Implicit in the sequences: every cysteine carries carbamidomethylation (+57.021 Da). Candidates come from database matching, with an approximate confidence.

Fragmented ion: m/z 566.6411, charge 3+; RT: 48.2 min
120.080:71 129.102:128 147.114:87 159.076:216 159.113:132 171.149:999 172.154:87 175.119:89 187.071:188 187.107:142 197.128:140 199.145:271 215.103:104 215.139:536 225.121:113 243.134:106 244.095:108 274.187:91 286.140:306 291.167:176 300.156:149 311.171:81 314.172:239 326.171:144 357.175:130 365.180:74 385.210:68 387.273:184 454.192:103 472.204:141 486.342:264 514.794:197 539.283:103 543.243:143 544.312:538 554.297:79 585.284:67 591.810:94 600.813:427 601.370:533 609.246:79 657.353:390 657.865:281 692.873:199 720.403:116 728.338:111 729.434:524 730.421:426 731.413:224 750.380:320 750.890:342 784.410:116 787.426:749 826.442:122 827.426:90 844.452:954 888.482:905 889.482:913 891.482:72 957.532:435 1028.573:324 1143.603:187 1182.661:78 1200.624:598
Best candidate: VVDALGN[Deamidated]AIDGKGPVGSK (98%)
PTMs: deamidation on N7
Theoretical neutral mass: 1696.8996 Da
Precursor mass error: +1.1 ppm
Bonds covered: 12 of 17
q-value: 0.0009
Neutral mass: 1696.901 Da
Order not shown by the fragments: G11-K12, G13-V15, G16-S17
Explained peaks: 129.102 -> y1-H2O, 147.114 -> y1, 159.076 -> internal DA-CO, 171.149 -> a2, 172.154 -> a2 isotope, 187.071 -> internal DA, 187.107 -> y4-NH3(2+), 197.128 -> internal PV, 199.145 -> b2, 215.103 -> internal VD, 244.095 -> internal GN[Deamidated]A, 286.140 -> internal VDA, 291.167 -> y3, 300.156 -> internal DAL, 311.171 -> internal GPVG, 314.172 -> b3, 357.175 -> internal DALG, 385.210 -> b4, 514.794 -> y11(2+), 544.312 -> y6, 591.810 -> y13-H2O(2+), 600.813 -> y13(2+), 657.353 -> y14(2+), 692.873 -> y15(2+), 729.434 -> y8, 750.380 -> y16(2+), 826.442 -> y9-H2O, 827.426 -> y9-NH3, 844.452 -> y9, 957.532 -> y10, 1028.573 -> y11, 1143.603 -> y12, 1200.624 -> y13

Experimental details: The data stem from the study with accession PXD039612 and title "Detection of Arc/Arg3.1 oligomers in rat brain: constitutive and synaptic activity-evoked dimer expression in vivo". The origin of the sample is Rattus norvegicus. Proteolytic enzyme: trypsin. The mass spectrometer used was Orbitrap Exploris 480, with HCD as the fragmentation method.